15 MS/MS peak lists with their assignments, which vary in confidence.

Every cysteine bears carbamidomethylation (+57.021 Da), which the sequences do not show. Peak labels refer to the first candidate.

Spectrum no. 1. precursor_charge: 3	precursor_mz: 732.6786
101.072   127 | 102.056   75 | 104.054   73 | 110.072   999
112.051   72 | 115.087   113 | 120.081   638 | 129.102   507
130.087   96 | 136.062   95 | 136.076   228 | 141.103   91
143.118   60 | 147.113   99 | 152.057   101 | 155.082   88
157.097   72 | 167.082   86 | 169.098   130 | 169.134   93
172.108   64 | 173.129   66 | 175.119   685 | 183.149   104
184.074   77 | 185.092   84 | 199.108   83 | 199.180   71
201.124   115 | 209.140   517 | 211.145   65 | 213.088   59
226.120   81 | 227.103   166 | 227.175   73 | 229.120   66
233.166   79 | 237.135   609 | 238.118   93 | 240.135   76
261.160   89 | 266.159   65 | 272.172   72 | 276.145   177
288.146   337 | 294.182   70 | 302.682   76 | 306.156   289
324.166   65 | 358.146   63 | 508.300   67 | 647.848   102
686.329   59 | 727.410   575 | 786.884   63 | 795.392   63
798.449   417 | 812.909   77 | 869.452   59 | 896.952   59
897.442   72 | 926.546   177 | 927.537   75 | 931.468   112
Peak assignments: 175.119 [y1 +R], 727.410 [y7], 798.449 [y8 +A], 926.546 [y9 +K], 647.848 [y13^2+], 237.135 [b2 +HV], 324.166 [b3 +S], 931.468 [y20-H3PO4^2+], 306.156 [b3-H2O], 686.329 [b15-H3PO4^2+], 209.140 [a2], 141.103 [int. PA-CO], 157.097 [int. SP-CO], 167.082 [int. SP-H2O], 169.098 [int. PA], 185.092 [int. SP], 226.120 [int. PAG], 240.135 [int. APA], 266.159 [int. HK], 110.072 [Imm-H]
Top hit: HVSPAGT(+79.97)GN(+0.98)GSSHKAPAAVVDR
ID confidence: high
Other candidates: none
Modified residues: phosphorylation on T7 and deamidation on N9

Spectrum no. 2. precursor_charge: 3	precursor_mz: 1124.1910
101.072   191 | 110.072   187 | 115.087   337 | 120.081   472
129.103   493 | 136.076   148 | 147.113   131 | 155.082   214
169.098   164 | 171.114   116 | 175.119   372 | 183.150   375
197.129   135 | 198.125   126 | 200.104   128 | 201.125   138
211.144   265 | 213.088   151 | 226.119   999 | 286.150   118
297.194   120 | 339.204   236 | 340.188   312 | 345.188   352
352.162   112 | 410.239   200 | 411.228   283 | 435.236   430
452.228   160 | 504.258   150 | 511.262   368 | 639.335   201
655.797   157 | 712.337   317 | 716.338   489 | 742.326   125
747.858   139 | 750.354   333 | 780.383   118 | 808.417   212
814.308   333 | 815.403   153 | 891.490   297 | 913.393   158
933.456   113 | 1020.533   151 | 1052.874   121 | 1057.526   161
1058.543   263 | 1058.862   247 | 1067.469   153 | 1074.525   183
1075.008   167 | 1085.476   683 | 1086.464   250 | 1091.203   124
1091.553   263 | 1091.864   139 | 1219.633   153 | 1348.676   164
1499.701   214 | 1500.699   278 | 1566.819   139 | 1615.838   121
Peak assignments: 175.119 [y1 +R], 891.490 [y9], 1020.533 [y10 +E], 1219.633 [y12 +QA], 1348.676 [y13 +E], 1615.838 [y16 +PGI], 808.417 [y16^2+], 345.188 [b3 +TSR], 511.262 [b5-H3PO4], 933.456 [b9-H3PO4], 1067.469 [b19-NH3^2+], 1091.203 [prec-H3PO4^3+], 101.072 [Imm-Q], 110.072 [Imm-H], 120.081 [Imm-F]
Top hit: TSRPS(+79.97)PSHTPFKS(+79.97)PSPGIEQAEGSASTLLSR via the M+1 peak
ID confidence: low
Other candidates: TSRPS(+79.97)PSHTPFKSPS(+79.97)PGIEQAEGSASTLLSR via the M+1 peak - very low; TSRPSPSHT(+79.97)PFKS(+79.97)PSPGIEQAEGSASTLLSR via the M+1 peak - very low

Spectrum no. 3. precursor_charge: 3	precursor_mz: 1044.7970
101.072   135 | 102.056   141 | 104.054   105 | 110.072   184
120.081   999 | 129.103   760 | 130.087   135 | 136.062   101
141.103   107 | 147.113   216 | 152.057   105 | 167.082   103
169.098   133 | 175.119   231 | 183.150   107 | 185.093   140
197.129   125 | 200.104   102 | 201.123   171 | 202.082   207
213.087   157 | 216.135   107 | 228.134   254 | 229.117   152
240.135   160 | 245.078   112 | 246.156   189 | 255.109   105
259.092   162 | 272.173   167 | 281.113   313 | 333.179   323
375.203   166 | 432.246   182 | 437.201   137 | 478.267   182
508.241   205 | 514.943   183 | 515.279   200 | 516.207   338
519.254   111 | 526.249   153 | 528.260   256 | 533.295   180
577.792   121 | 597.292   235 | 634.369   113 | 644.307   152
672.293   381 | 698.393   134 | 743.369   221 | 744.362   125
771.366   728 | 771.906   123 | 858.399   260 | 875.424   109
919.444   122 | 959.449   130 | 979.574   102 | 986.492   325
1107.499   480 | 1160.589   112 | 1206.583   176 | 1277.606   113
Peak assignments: 147.113 [y1 +K], 333.179 [y3 +GE], 432.246 [y4 +V], 533.295 [y5 +T], 919.444 [y8 +EEQ], 1107.499 [y10 +GM], 1206.583 [y11 +V], 1277.606 [y12 +A], 516.207 [b4], 672.293 [b6 +GV], 771.366 [b7 +V], 858.399 [b8 +S], 986.492 [b9 +K], 129.103 [y1-H2O], 130.087 [y1-NH3], 515.279 [y5-H2O], 255.109 [b2-NH3], 528.260 [b10-H3PO4^2+], 577.792 [b11-H3PO4^2+], 644.307 [a6], 743.369 [a7], 228.134 [int. AVG], 101.072 [Imm-Q], 102.056 [Imm-E], 104.054 [Imm-M]
Top hit: DREDGVVSKS(+79.97)VVDEEEAVGMEEQTVGEK via the M+2 peak
ID confidence: very high
Other candidates: none
Modified residues: phosphorylation on S10

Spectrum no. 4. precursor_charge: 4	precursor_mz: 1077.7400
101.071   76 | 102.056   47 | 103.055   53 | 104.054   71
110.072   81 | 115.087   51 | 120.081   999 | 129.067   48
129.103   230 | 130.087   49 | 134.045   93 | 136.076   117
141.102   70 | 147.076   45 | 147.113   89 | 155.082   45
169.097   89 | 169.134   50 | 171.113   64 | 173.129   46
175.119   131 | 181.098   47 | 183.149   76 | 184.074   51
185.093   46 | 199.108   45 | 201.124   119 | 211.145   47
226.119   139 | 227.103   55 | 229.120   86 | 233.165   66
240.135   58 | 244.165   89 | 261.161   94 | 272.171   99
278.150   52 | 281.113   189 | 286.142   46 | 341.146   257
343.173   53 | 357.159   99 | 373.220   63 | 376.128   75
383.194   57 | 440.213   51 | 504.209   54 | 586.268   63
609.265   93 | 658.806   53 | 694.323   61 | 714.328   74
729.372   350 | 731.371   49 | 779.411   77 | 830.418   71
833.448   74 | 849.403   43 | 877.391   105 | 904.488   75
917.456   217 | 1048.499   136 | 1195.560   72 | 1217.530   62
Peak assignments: 175.119 [y1 +R], 272.171 [y2 +P], 373.220 [y3 +T], 729.372 [y6 +PMQ], 830.418 [y7 +T], 917.456 [y8 +S], 1048.499 [y9 +M], 1195.560 [y10 +F], 261.161 [b2 +LF], 233.165 [a2], 286.142 [int. DVA], 341.146 [int. PQD], 357.159 [int. PMQ], 440.213 [int. PQDV], 101.071 [Imm-Q], 104.054 [Imm-M], 120.081 [Imm-F], 136.076 [Imm-Y]
Top hit: LFMAGAMTGMTNPMQAPPTPIQY(+79.97)PQDVAAFMSTPMQTPR via the M+2 peak
ID confidence: low
Other candidates: LFMAGAMTGMTNPMQAPPT(+79.97)PIQYPQDVAAFMSTPMQTPR via the M+2 peak - very low; LFMAGAMT(+79.97)GMTNPMQAPPTPIQYPQDVAAFMSTPMQTPR via the M+2 peak - very low

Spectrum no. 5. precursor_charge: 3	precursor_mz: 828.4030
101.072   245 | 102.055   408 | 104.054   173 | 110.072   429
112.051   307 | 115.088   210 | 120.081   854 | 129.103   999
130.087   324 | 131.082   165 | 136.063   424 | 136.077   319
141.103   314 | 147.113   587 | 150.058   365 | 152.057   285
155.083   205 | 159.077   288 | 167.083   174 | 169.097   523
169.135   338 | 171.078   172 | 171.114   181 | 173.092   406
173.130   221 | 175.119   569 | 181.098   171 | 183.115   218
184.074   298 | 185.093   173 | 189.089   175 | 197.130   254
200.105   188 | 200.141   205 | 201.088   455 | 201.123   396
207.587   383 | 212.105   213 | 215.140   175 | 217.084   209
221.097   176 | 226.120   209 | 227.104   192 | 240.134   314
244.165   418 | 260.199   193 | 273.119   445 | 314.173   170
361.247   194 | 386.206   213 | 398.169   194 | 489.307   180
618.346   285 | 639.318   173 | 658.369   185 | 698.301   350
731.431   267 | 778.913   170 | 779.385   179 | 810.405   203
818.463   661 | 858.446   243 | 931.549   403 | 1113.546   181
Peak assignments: 147.113 [y1 +K], 260.199 [y2 +I], 361.247 [y3 +T], 489.307 [y4 +Q], 618.346 [y5 +E], 731.431 [y6 +L], 818.463 [y7 +S], 931.549 [y8 +L], 159.077 [b2 +SA], 273.119 [b3 +N], 386.206 [b4 +L], 129.103 [y1-H2O], 130.087 [y1-NH3], 131.082 [a2], 101.072 [Imm-Q], 102.055 [Imm-E]
Top hit: SANLSTT(+79.97)PPTGSEEVLSLEQTIK via the M+1 peak
ID confidence: low
Other candidates: SANLSTTPPTGS(+79.97)EEVLSLEQTIK via the M+1 peak - very low; SANLST(+79.97)TPPTGSEEVLSLEQTIK via the M+1 peak - very low; SANLS(+79.97)TTPPTGSEEVLSLEQTIK via the M+1 peak - very low

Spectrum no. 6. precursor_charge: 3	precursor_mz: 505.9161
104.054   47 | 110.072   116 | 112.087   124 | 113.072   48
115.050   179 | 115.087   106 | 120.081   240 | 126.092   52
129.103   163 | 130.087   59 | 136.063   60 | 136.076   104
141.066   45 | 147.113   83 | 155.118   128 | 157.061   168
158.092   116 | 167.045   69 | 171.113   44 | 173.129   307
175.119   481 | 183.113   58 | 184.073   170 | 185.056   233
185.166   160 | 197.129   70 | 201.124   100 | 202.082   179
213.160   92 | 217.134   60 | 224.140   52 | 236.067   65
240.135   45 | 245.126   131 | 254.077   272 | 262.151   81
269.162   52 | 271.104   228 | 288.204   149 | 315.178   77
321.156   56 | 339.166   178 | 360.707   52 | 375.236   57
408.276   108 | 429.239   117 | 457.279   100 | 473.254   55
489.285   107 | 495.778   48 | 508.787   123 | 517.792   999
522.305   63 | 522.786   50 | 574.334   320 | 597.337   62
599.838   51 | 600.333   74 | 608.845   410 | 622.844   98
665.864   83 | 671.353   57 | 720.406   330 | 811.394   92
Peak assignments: 175.119 [y1 +R], 262.151 [y2 +S], 375.236 [y3 +L], 522.305 [y4 +F], 720.406 [y6 +PT], 360.707 [y6^2+], 489.285 [y8^2+ +TR], 517.792 [y9^2+ +G], 574.334 [y10^2+ +L], 202.082 [b2 +SN], 158.092 [y1-NH3], 245.126 [y2-NH3], 508.787 [y9-H2O^2+], 608.845 [y11-H3PO4^2+], 665.864 [y12-H3PO4^2+], 184.073 [b2-H2O], 185.056 [b2-NH3], 271.104 [b3-H3PO4], 473.254 [prec-H3PO4^3+], 171.113 [int. LG], 173.129 [int. LS-CO], 183.113 [int. LS-H2O], 201.124 [int. LS], 315.178 [int. GTR], 112.087 [Imm-R-NH3], 120.081 [Imm-F]
Top hit: SNS(+79.97)LGTRPTFLSR
ID confidence: very high
Other candidates: none
Modified residues: phosphorylation on S3 | Termini: one end was not made by the enzyme

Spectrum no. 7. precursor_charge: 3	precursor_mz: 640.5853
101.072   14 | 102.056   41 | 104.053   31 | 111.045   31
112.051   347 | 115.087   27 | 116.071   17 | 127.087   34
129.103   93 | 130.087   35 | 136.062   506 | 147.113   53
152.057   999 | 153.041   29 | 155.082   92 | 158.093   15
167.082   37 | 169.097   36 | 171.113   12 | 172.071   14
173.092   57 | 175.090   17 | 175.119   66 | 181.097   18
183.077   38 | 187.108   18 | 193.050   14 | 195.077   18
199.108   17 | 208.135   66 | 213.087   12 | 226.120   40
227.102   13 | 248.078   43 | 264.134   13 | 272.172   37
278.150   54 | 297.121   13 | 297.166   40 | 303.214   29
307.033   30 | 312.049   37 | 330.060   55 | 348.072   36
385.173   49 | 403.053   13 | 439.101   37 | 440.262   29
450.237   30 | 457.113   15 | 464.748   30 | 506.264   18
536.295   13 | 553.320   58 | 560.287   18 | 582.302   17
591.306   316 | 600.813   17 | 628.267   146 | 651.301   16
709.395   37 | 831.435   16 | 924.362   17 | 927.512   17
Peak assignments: 147.113 [y1 +K], 278.150 [y2 +M], 450.237 [y4 +TA], 924.362 [y8], 129.103 [y1-H2O], 130.087 [y1-NH3], 183.077 [b2-H2O], 297.121 [b3-H2O], 102.056 [a1], 173.092 [a2], 104.053 [Imm-M]
Top hit: EANGNVS(+79.97)DKEDDDTAMK via the M+1 peak
ID confidence: moderate
Other candidates: none

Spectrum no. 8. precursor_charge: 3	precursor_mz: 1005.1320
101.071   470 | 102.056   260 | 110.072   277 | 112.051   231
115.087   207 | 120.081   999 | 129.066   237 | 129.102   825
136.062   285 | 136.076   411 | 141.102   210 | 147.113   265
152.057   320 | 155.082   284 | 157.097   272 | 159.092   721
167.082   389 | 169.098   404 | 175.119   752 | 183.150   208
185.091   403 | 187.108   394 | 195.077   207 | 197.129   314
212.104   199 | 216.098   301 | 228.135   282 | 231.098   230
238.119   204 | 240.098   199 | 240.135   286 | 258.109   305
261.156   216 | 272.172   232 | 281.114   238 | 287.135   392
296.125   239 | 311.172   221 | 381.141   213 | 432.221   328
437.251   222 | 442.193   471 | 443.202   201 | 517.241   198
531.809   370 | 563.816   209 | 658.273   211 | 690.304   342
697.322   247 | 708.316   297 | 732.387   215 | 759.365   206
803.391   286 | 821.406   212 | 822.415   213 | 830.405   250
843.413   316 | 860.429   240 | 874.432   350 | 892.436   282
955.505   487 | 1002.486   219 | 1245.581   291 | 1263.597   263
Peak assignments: 175.119 [y1 +R], 129.066 [b2 +GA], 860.429 [b9], 432.221 [y4-H3PO4], 690.304 [y6-H3PO4], 803.391 [y7-H3PO4], 874.432 [y8-H3PO4], 1002.486 [y9-H3PO4], 1245.581 [y11-H3PO4], 437.251 [b6-H2O], 843.413 [b9-NH3], 101.071 [a2], 228.135 [int. GLG], 442.193 [int. PSEQ], 443.202 [int. GWQA], 102.056 [Imm-E], 136.076 [Imm-Y], 159.092 [Imm-W]
Top hit: GAGLGVQNYPGTPSEQIGWQAIEES(+79.97)TSR via the M+1 peak
ID confidence: low
Other candidates: GAGLGVQNYPGT(+79.97)PSEQIGWQAIEESTSR via the M+1 peak - very low; GAGLGVQNYPGTPSEQIGWQAIEESTS(+79.97)R via the M+1 peak - very low; GAGLGVQNYPGTPSEQIGWQAIEEST(+79.97)SR via the M+1 peak - very low

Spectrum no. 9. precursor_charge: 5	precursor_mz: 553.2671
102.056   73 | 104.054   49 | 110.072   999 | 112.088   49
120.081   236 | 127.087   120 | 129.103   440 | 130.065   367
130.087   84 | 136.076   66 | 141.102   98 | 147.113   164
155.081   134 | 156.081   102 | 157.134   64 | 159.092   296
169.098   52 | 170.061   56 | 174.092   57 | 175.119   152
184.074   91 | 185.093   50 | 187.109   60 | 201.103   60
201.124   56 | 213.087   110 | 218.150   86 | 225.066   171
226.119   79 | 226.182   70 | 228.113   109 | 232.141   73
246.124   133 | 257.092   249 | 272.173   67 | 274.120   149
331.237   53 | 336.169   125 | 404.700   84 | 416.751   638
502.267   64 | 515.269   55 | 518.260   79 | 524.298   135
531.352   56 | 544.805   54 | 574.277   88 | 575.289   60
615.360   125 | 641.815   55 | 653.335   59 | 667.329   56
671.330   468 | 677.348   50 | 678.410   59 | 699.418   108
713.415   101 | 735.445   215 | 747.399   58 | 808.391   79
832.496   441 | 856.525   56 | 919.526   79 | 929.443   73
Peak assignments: 175.119 [y1 +R], 272.173 [y2 +P], 574.277 [y5 +GMN], 671.330 [y6 +P], 336.169 [y6^2+], 808.391 [y7 +H], 404.700 [y7^2+], 518.260 [y10^2+ +GAV], 575.289 [y11^2+ +N], 187.109 [b2 +VS], 169.098 [b2-H2O], 102.056 [Imm-E], 104.054 [Imm-M], 110.072 [Imm-H], 112.088 [Imm-R-NH3]
Top hit: VSSKIDVS(+79.97)DKTEELNGAVHPGMNPR via the M+2 peak
ID confidence: low
Other candidates: VSS(+79.97)KIDVSDKTEELNGAVHPGMNPR via the M+2 peak - very low; VSSKIDVSDKT(+79.97)EELNGAVHPGMNPR via the M+2 peak - very low; VS(+79.97)SKIDVSDKTEELNGAVHPGMNPR via the M+2 peak - very low

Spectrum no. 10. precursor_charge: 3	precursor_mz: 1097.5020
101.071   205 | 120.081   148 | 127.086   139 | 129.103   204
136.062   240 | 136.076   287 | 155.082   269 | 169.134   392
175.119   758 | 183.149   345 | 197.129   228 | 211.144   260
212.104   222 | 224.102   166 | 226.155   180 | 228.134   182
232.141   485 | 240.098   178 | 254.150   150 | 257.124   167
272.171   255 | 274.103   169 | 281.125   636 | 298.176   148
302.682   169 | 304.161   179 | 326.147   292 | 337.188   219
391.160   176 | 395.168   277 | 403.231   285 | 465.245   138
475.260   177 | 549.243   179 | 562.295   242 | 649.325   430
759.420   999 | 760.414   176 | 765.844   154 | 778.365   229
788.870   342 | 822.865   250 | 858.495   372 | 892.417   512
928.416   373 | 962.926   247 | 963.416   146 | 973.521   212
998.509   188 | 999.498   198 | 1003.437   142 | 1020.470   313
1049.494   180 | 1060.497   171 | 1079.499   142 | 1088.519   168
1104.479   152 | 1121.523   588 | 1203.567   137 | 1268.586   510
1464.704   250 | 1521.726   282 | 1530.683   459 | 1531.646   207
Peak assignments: 175.119 [y1 +R], 232.141 [y2 +G], 475.260 [y5 +GSV], 562.295 [y6 +S], 649.325 [y7 +S], 778.365 [y8 +E], 892.417 [y9 +N], 1020.470 [y10 +Q], 1121.523 [y11 +T], 1268.586 [y12 +F], 1464.704 [y14 +PV], 1521.726 [y15 +G], 274.103 [b3 +ADS], 1003.437 [y10-NH3], 254.150 [int. GPV], 298.176 [int. SPI], 101.071 [Imm-Q], 120.081 [Imm-F], 136.076 [Imm-Y]
Top hit: ADSYQGS(+79.97)PTQSPIVQQGPVFTQNESSGSVGR via the M+2 peak
ID confidence: low
Other candidates: ADSYQGSPTQS(+79.97)PIVQQGPVFTQNESSGSVGR via the M+2 peak - very low

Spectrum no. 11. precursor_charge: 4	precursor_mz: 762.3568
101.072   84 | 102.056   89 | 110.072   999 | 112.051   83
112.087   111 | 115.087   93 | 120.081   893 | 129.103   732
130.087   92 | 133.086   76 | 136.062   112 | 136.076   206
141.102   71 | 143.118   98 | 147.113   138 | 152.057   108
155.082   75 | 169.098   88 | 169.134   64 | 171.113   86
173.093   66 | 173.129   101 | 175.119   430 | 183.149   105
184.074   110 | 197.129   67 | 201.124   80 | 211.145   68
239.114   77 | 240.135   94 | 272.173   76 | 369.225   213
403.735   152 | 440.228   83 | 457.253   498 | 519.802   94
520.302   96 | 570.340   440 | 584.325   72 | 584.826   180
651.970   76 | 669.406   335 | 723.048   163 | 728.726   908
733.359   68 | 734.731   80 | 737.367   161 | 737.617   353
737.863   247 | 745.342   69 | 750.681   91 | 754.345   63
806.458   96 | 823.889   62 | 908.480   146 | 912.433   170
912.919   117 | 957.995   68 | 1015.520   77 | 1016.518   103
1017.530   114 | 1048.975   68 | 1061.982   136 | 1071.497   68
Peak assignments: 175.119 [y1 +R], 457.253 [y4 +PAN], 570.340 [y5 +L], 669.406 [y6 +V], 806.458 [y7 +H], 403.735 [y7^2+], 823.889 [y15^2+], 1015.520 [y19^2+], 440.228 [y4-NH3], 912.433 [b18-H3PO4^2+], 737.367 [prec-H3PO4^4+], 102.056 [Imm-E], 110.072 [Imm-H], 112.087 [Imm-R-NH3], 120.081 [Imm-F], 737.617 [prec-H3PO4^4+ 13C], 737.863 [prec-H3PO4^4+ 13C2]
Top hit: TDS(+79.97)DRAAAFGIGRPSSHDESTHVLPANR via the M+2 peak
ID confidence: low
Other candidates: T(+79.97)DSDRAAAFGIGRPSSHDESTHVLPANR via the M+2 peak - low

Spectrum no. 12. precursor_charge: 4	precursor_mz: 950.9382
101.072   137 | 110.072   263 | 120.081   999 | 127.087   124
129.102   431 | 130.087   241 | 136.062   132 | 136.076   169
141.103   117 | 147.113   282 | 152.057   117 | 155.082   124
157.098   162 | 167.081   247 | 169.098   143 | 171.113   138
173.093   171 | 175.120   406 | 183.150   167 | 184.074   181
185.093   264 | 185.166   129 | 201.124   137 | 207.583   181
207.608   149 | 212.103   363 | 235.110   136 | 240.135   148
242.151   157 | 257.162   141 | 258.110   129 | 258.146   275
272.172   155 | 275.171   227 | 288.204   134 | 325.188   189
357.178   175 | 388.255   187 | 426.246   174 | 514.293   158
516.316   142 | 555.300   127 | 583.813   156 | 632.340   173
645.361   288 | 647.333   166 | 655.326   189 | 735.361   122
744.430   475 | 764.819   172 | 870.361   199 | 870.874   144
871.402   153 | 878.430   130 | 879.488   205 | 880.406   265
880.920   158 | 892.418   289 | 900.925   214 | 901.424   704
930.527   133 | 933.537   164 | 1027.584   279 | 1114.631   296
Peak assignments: 147.113 [y1 +K], 275.171 [y2 +Q], 388.255 [y3 +I], 516.316 [y4 +Q], 645.361 [y5 +E], 744.430 [y6 +V], 930.527 [y8 +SV], 1027.584 [y9 +P], 514.293 [y9^2+], 764.819 [b13^2+], 870.361 [b15^2+ +PN], 129.102 [y1-H2O], 130.087 [y1-NH3], 257.162 [y2-H2O], 258.146 [y2-NH3], 555.300 [b5-H3PO4], 212.103 [int. GGP], 325.188 [int. PNL], 357.178 [int. VEQ], 101.072 [Imm-Q], 120.081 [Imm-F]
Top hit: S(+79.97)RKSNPNS(+79.97)PATVEPNLLEADFDDGGPSVVEQIQK via the M+2 peak
ID confidence: low
Other candidates: SRKS(+79.97)NPNS(+79.97)PATVEPNLLEADFDDGGPSVVEQIQK via the M+2 peak - very low; S(+79.97)RKSNPNSPAT(+79.97)VEPNLLEADFDDGGPSVVEQIQK via the M+2 peak - very low

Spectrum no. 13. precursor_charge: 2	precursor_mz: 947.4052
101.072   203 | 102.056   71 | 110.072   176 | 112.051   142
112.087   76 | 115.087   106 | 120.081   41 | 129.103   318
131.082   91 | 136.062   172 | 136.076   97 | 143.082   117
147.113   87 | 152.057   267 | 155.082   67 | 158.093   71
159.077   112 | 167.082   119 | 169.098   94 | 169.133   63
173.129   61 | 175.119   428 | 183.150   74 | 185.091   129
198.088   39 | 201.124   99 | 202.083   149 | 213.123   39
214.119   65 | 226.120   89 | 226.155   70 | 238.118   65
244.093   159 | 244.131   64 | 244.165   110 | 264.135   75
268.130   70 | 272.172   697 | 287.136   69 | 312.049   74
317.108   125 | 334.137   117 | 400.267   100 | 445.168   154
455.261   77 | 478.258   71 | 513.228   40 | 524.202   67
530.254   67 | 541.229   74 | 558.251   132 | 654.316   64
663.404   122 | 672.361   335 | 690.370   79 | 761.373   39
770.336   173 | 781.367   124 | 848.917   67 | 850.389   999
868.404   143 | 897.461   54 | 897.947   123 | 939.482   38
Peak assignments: 175.119 [y1 +R], 272.172 [y2 +P], 770.336 [y6], 202.083 [b2 +SN], 317.108 [b3 +D], 445.168 [b4 +Q], 558.251 [b5 +L], 158.093 [y1-NH3], 672.361 [y6-H3PO4], 541.229 [b5-NH3], 654.316 [b6-NH3], 530.254 [a5], 101.072 [Imm-Q], 110.072 [Imm-H], 112.087 [Imm-R-NH3]
Top hit: SNDQLLSPTS(+79.97)PPHS(+79.97)PR via the M+1 peak
ID confidence: low
Other candidates: SNDQLLS(+79.97)PTSPPHS(+79.97)PR via the M+1 peak - very low; SNDQLLSPT(+79.97)SPPHS(+79.97)PR via the M+1 peak - very low

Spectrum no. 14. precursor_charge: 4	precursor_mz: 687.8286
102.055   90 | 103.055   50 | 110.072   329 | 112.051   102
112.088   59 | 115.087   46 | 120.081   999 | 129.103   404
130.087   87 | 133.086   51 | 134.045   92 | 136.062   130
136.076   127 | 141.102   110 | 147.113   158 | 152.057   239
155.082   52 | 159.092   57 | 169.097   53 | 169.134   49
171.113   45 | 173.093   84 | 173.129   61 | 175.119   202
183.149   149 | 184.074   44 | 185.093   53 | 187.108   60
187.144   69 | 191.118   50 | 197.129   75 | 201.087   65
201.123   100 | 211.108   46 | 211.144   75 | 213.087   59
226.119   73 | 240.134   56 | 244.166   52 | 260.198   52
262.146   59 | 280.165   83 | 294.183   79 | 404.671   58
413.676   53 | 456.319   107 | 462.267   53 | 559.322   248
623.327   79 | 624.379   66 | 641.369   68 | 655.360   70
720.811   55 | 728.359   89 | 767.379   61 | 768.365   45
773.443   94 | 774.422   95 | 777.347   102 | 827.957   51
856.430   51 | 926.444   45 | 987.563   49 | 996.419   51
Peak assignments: 175.119 [y1 +R], 462.267 [y4 +SSL], 559.322 [y5 +P], 280.165 [y5^2+], 774.422 [y7 +NT], 413.676 [b8^2+], 404.671 [b8-H2O^2+], 996.419 [b10-H3PO4], 110.072 [Imm-H], 112.088 [Imm-R-NH3], 120.081 [Imm-F]
Top hit: GDRDHSGTST(+79.97)PARPIPTFNTPSSLR via the M+1 peak
ID confidence: very low
Other candidates: GDRDHS(+79.97)GTSTPARPIPTFNTPSSLR via the M+1 peak - very low; GDRDHSGTS(+79.97)TPARPIPTFNTPSSLR via the M+1 peak - very low; GDRDHSGTSTPARPIPTFNT(+79.97)PSSLR via the M+1 peak - very low

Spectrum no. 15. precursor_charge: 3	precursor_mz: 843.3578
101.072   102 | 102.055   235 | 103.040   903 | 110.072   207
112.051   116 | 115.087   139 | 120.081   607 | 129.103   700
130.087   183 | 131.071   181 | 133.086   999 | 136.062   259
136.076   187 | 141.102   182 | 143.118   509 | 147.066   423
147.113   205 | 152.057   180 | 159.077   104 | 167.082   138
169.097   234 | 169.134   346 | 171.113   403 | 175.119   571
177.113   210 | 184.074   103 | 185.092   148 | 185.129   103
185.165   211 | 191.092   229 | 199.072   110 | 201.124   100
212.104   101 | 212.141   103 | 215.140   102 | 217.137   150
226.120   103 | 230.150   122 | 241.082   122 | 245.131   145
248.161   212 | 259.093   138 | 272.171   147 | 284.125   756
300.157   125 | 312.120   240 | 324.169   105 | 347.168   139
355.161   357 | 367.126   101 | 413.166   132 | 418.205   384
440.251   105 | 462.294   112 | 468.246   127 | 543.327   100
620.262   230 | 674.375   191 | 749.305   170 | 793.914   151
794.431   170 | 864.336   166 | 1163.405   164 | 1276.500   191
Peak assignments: 175.119 [y1 +R], 347.168 [y3 +GD], 418.205 [y4 +A], 620.262 [y6 +SD], 749.305 [y7 +E], 864.336 [y8 +D], 171.113 [b2 +AV], 300.157 [b3 +E], 1163.405 [y11-H3PO4], 1276.500 [y12-H3PO4], 143.118 [a2], 284.125 [int. PAD], 355.161 [int. PADA], 468.246 [int. PADAL], 102.055 [Imm-E]
Top hit: AVEEGSLPADALLS(+79.97)DDDESDAGDR via the M+1 peak
ID confidence: high
Other candidates: none
Modified residues: phosphorylation on S14

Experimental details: Source organism: Neurospora crassa. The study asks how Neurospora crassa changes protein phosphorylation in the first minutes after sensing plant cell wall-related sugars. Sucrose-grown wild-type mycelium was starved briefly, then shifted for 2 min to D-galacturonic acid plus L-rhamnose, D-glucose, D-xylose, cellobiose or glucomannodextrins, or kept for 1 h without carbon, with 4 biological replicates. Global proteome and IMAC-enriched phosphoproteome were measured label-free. Protease used: trypsin. Spectrometer: Q Exactive.